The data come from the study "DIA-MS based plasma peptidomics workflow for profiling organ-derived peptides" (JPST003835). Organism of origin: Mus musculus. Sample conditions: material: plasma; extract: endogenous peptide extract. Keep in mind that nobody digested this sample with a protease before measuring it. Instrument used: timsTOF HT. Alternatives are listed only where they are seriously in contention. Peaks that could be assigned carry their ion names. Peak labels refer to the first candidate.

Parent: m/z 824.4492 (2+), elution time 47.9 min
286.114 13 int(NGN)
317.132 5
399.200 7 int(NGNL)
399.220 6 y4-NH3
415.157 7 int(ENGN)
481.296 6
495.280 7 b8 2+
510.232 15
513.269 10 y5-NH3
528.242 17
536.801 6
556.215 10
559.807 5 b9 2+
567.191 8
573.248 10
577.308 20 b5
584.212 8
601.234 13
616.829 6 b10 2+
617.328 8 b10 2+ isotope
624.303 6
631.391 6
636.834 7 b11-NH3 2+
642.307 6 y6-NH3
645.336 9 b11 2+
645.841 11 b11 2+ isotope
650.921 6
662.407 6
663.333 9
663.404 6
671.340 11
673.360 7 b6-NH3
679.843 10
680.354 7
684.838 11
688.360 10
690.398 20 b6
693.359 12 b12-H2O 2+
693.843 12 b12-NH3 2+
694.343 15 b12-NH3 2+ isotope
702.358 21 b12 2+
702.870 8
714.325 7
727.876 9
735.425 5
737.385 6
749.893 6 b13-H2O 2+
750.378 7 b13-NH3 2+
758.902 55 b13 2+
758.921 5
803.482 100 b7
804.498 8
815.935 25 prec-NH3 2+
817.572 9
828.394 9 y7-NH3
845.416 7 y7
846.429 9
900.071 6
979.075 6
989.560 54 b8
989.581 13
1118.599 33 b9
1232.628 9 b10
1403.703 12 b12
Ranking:
1. ATTFRLLWENGNLL | very high, 99%
PTMs: none; Formula: C76H118N20O21; Precursor error: +3.5 ppm; Cleavages seen: 9 of 13; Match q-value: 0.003; Organism: Mus musculus; Precursor neutral mass: 1646.884 Da; Order not fixed by the main ion series: A1-R5